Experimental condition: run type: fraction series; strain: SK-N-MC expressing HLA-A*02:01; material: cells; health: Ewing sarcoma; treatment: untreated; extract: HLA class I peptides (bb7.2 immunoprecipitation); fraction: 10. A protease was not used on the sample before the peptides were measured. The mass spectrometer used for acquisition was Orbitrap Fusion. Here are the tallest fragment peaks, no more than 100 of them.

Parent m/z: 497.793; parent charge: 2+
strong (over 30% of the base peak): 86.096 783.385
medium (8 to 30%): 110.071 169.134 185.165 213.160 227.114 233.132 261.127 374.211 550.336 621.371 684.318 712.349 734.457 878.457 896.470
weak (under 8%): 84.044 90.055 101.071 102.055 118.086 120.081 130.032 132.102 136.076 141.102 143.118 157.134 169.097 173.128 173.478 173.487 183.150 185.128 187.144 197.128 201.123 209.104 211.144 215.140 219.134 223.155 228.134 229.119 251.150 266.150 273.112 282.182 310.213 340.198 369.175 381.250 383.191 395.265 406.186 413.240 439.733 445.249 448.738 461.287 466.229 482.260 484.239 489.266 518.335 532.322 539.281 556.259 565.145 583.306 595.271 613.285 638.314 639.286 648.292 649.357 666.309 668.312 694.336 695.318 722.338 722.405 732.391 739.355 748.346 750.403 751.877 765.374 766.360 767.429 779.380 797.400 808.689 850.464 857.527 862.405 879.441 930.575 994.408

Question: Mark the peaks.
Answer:
y1: 90.06
y2: 227.11
y3: 340.20
y5: 550.34
y6: 621.37
y7: 734.46
b2: 261.13
b3: 374.21
b4: 445.25
y2-H2O: 209.10
b2-CH4SO: 197.13
b3-CH4SO: 310.21
b4-CH4SO: 381.25
a2: 233.13
int(LAP): 282.18
int(LLAP): 395.27
int(PIIH): 461.29
L/I immonium: 86.10
H immonium: 110.07

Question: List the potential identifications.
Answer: M(+15.99)LLAPIIHA
Assignment confidence: 99%

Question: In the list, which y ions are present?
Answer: y1, y2, y3, y5, y6 and y7.